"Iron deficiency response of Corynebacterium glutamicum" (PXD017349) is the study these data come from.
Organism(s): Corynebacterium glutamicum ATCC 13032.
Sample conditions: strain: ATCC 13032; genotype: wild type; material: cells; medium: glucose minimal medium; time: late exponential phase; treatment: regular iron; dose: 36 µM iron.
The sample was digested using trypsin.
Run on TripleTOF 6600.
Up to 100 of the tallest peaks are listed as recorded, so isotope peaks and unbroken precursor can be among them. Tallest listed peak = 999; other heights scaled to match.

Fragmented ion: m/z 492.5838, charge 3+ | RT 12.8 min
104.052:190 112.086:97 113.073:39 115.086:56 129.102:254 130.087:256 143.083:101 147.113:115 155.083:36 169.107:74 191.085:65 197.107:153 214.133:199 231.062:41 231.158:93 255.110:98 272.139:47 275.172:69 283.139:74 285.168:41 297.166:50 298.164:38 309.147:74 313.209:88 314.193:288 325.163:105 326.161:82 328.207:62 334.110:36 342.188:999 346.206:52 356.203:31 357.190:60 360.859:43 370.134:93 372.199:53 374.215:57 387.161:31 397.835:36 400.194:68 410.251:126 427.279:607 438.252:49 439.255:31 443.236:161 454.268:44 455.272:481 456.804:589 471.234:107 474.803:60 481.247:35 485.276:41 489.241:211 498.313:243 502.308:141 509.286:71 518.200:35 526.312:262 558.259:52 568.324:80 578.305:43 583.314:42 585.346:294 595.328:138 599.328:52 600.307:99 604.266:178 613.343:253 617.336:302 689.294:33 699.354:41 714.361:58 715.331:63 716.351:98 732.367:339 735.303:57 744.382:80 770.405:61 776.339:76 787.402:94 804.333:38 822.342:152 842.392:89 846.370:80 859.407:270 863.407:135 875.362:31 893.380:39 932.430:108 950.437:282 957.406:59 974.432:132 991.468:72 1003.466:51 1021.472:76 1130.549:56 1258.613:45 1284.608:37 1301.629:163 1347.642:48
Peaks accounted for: y1 +K (147.113) | y3 +GA (275.172) | y4 +A (346.206) | y5 +R (502.308) | y6 +D (617.336) | y7 +D (732.367) | y8 +M (863.407) | y9 +S (950.437) | y10 +A (1021.472) | b2 +RG (214.133) | b3 +Q (342.188) | b4 +I (455.272) | b5 +A (526.312) | b6 +S (613.343) | b7 +M (744.382) | b8 +D (859.407) | b9 +D (974.432) | b10 +R (1130.549) | b12 +AG (1258.613) | y1-H2O (129.102) | y1-NH3 (130.087) | y5-NH3 (485.276) | y6-H2O (599.328) | y6-NH3 (600.307) | y7-H2O (714.361) | y7-NH3 (715.331) | y8-NH3 (846.370) | y9-H2O (932.430) | y10-H2O (1003.466) | y13-H2O (1301.629) | b2-NH3 (197.107) | b3-NH3 (325.163) | b4-NH3 (438.252) | b5-NH3 (509.286) | b6-H2O (595.328) | b6-H2O++ (298.164) | b8-NH3 (842.392) | b9-NH3 (957.406) | a3 (314.193) | a4 (427.279) | a5 (498.313) | a6 (585.346) | internal-DD (231.062) | internal-RAG (285.168) | internal-SMD (334.110) | internal-RAGA (356.203) | internal-DDR (387.161) | internal-DRAG (400.194) | internal-MDDR (518.200) | immonium M (104.052) | immonium R-NH3 (112.086)
Proposed peptide: RGQIASMDDRAGAK, near certain, 99%
PTMs: none
Theoretical neutral mass: 1474.7311 Da
Precursor mass error: -1.0 ppm
Cleavages seen: 12 of 13
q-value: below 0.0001
Protein match: Elongation factor G (fusA, Q8NT19)
Residues: 637-650
Species: Corynebacterium glutamicum
Order not shown by the fragments: R1-G2